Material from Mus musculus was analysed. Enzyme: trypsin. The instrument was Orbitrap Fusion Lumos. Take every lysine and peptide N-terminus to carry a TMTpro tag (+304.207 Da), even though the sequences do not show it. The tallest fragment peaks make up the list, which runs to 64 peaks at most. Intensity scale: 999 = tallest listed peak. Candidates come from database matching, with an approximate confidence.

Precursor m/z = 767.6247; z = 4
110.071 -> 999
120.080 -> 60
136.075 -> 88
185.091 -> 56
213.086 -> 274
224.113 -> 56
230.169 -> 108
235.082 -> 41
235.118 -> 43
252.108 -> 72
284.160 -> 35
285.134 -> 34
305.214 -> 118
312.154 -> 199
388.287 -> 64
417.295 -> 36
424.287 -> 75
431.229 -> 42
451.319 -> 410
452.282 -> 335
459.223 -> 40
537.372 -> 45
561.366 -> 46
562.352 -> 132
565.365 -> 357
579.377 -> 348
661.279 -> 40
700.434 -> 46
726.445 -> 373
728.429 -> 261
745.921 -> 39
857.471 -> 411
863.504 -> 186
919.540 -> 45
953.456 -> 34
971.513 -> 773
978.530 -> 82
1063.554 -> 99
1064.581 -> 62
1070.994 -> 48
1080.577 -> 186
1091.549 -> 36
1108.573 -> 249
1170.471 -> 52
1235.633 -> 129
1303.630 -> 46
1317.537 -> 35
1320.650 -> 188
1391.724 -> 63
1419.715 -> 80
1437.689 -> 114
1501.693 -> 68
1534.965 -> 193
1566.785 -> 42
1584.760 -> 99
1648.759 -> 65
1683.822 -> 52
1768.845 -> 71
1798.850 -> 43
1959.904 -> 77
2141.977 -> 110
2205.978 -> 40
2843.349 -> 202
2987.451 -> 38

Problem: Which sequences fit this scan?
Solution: FIYENHPDVFSDSSM[+15.9949]DHFQK, probability 99%

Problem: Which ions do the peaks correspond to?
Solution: {"Imm-H": 110.07, "Imm-F": 120.08, "Imm-Y": 136.08, "internal PD-CO": 185.09, "internal PD": 213.09, "internal NH-CO": 224.11, "internal HP": 235.12, "internal NH": 252.11, "internal HF": 285.13, "tag ion": 305.21, "internal PDV": 312.15, "a1": 424.29, "y1": 451.32, "b1": 452.28, "internal PDVF": 459.22, "a2": 537.37, "y2-H2O": 561.37, "y2-NH3": 562.35, "b2": 565.37, "y2": 579.38, "internal PDVFSD": 661.28, "a3": 700.43, "y3": 726.45, "b3": 728.43, "b4": 857.47, "y4": 863.50, "b5": 971.51, "y5": 978.53, "a6": 1080.58, "b6-NH3": 1091.55, "b6": 1108.57, "y8-CH4SO": 1235.63, "b8-NH3": 1303.63, "b8": 1320.65, "a9": 1391.72, "b9": 1419.72, "y10-CH4SO": 1437.69, "y10": 1501.69, "b10": 1566.79, "y11-CH4SO": 1584.76, "y11": 1648.76, "y12-CH4SO": 1683.82, "b12": 1768.85, "y13-CH4SO": 1798.85, "y14": 1959.90}

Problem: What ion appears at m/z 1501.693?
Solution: At m/z 1501.693: y10, corresponding to the last 10 residues (SDSSMDHFQK), charge 1+.